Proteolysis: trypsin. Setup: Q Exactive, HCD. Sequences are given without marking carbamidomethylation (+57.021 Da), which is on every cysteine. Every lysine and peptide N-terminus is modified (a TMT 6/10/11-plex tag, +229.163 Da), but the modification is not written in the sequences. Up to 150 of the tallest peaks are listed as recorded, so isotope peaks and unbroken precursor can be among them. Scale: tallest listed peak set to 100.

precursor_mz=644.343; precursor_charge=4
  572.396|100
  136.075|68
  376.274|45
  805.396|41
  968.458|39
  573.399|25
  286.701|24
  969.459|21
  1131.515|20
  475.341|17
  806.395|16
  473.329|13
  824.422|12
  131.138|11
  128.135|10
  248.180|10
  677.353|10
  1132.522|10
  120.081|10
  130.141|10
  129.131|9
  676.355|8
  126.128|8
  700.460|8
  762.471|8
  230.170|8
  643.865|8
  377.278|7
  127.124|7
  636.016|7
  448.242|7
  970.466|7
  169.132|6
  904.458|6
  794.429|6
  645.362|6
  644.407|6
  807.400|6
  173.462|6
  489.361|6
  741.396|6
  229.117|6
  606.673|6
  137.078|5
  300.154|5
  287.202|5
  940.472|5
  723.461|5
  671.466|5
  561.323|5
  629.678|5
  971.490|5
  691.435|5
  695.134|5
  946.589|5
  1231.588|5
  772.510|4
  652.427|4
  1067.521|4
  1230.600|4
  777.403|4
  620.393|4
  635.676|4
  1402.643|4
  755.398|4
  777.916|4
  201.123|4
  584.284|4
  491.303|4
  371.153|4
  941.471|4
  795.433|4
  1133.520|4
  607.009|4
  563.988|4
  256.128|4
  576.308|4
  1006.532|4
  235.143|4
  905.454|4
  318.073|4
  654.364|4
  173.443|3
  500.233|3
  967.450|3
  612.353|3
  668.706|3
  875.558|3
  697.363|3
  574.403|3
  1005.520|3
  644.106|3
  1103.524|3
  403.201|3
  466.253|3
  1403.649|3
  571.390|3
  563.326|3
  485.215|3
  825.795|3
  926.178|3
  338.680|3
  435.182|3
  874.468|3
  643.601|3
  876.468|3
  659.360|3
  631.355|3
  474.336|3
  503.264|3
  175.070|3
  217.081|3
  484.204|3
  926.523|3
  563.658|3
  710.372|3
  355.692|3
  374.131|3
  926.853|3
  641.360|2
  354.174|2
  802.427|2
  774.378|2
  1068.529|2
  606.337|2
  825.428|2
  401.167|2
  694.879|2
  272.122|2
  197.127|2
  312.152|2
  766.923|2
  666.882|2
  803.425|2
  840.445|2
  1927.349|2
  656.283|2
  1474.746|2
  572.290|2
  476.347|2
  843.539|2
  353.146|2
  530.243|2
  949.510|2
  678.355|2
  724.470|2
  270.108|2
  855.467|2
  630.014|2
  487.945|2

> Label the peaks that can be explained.
y(1) 376.274
y(2) 475.341
y(3) 572.396
y(3)^2+ 286.701
y(4) 671.466
y(5) 772.510
y(6) 843.539
b(2) 448.242
b(3) 561.323
b(4) 676.355
b(5) 805.396
b(6) 968.458
b(7) 1131.515
b(8) 1230.600
b(10) 1402.643
y(14)-H2O^2+ 876.468
b(4)-CH4SO 612.353
b(5)-CH4SO 741.396
b(6)-CH4SO 904.458
b(7)-CH4SO 1067.521
a(5) 777.403
a(7) 1103.524
internal VP-CO 169.132
internal VP 197.127
internal TV 201.123
internal DT 217.081
internal LD 229.117
internal VGD 272.122
internal GDID 401.167
imm Y 136.075
intact tag 230.170
tag reporter 126.128
tag reporter 127.124
tag reporter 128.135
tag reporter 129.131
tag reporter 130.141
tag reporter 131.138
imm Y 13C 137.078
y(3)^2+ 13C 287.202
y(1) 13C 377.278
y(2) 13C 476.347
y(3) 13C 573.399
y(3) 13C2 574.403
b(5) 13C 806.395
b(5) 13C2 807.400
b(6)-CH4SO 13C 905.454
b(6) 13C 969.459
b(6) 13C2 970.466
b(7)-CH4SO 13C 1068.529
b(7) 13C 1132.522
b(7) 13C2 1133.520
b(10) 13C 1403.649

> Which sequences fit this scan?
AM[Oxidation]LDEYYVGDIDTATVPVK
How sure: almost certain, 99%

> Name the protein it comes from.
Cytochrome B5 isoform D (CYTB5-D, Q9ZWT2), residues 70 to 88.

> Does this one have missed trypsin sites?
No, none.